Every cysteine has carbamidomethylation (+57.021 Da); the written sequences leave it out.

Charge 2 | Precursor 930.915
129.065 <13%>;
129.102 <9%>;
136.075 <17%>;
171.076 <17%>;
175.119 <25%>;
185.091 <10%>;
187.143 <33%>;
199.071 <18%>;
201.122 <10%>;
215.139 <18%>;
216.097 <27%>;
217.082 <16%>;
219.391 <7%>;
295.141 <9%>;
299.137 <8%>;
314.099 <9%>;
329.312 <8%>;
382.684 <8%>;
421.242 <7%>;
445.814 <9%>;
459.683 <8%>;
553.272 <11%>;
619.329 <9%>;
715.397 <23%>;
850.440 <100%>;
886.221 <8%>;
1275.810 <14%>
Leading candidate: TNTDESTFDPSIGAYSR (0.90)
PTMs: none; Calculated monoisotopic mass: 1859.8174 Da; Intensity explained: 56%; Bonds covered: 4 of 16; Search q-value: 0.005
Peak assignments: 175.119 y1 +R | 553.272 y5 | 850.440 y8 +PSI | 216.097 b2 +TN | 199.071 b2-NH3 | 299.137 b3-H2O | 129.065 int GA | 185.091 int PS | 201.122 int SI | 217.082 int TD | 136.075 immonium Y

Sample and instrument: Enzyme used for proteolysis: trypsin. Fragmentation method: HCD.